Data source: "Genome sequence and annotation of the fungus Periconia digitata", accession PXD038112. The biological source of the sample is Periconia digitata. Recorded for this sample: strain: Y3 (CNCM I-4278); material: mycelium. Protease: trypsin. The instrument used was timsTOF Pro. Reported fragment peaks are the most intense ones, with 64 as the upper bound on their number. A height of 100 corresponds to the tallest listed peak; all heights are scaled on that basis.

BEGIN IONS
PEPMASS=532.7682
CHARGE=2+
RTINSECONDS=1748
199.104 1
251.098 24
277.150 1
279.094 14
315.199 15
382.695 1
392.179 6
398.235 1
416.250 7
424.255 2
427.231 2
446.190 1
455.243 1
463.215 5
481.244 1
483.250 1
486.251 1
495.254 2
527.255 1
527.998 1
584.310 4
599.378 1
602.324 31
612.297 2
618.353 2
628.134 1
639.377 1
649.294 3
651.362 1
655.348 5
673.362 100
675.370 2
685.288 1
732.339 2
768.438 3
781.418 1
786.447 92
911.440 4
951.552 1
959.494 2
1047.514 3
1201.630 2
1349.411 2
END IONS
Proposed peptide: DYLAWTPAK (almost certain, 99%)
Modified residues: none
Backbone bonds with an ion: 5 of 8
Precursor neutral mass: 1063.522 Da
Residues the ladder does not order: D1-Y2, P7-K9
Annotation:
- 673.362: y6
- 786.447: y7
- 602.324: y5
- 251.098: a2
- 315.199: y3
- 279.094: b2
- 416.250: y4
- 392.179: b3
- 655.348: y6-H2O
- 463.215: b4
- 584.310: y5-H2O
- 768.438: y7-H2O
- 649.294: b5
- 732.339: b6-H2O
- 398.235: y4-H2O